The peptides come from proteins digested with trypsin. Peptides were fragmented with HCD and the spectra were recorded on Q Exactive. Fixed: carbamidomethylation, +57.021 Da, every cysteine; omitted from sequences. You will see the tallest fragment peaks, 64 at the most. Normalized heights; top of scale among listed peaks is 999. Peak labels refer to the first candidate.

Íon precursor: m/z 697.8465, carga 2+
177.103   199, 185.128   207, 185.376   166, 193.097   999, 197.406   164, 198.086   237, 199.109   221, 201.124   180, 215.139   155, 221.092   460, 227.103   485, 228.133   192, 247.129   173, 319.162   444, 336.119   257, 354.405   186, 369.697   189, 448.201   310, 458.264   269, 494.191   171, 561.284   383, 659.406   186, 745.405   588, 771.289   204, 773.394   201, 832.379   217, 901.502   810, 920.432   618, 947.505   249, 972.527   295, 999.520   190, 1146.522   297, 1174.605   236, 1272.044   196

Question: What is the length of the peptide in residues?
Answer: Its length is 14 residues.

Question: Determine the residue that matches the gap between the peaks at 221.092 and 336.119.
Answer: It works out to 115.027, which fits aspartate (D) (residue mass 115.027).

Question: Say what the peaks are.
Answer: internal AL = 185.128; a2 = 193.097; b2 = 221.092; internal AGV = 228.133; y3 = 319.162; b3 = 336.119; y4 = 448.201; b5 = 494.191; y5 = 561.284; y7 = 745.405; y9 = 901.502; y10 = 972.527; y12 = 1174.605

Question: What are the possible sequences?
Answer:
1. GYDSAGVALIEDGK - very high